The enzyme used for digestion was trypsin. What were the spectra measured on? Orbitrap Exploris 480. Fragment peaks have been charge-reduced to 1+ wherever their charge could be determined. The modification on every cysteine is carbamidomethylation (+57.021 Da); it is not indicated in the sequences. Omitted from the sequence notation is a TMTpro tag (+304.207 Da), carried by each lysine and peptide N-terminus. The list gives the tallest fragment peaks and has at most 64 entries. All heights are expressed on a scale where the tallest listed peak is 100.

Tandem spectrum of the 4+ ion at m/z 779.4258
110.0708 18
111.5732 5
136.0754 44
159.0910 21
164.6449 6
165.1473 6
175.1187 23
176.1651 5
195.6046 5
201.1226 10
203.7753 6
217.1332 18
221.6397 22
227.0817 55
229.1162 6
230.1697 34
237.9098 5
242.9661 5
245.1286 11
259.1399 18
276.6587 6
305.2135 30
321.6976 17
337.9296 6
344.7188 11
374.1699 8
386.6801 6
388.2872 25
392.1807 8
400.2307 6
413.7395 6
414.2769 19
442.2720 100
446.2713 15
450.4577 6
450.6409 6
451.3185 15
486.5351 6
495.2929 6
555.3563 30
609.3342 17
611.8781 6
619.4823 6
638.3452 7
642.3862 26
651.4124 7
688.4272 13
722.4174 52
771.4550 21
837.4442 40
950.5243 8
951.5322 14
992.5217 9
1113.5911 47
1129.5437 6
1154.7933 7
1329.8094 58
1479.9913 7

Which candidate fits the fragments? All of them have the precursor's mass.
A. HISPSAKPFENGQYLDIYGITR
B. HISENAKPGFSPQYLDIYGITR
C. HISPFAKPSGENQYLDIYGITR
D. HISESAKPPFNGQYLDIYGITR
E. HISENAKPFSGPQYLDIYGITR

Pick A, HISPSAKPFENGQYLDIYGITR.

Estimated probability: 99%
Identified fragments: 175.1187 y1+, 446.2713 y4+, 609.3342 y5+, 722.4174 y6+, 837.4442 y7+, 950.5243 y8+, 1113.5911 y9+, 442.2720 b1+, 221.6397 b1++, 555.3563 b2+, 642.3862 b3+, 321.6976 b3++, 413.7395 b5++, 1329.8094 b7+, 259.1399 y2-NH3+, 414.2769 a1+, 201.1226 int IS, 217.1332 int PF-CO, 229.1162 int LD, 245.1286 int PF, 374.1699 int PFE, 392.1807 int YLD, 688.4272 int PSAK, 110.0708 imm. H, 136.0754 imm. Y, 305.2135 tag ion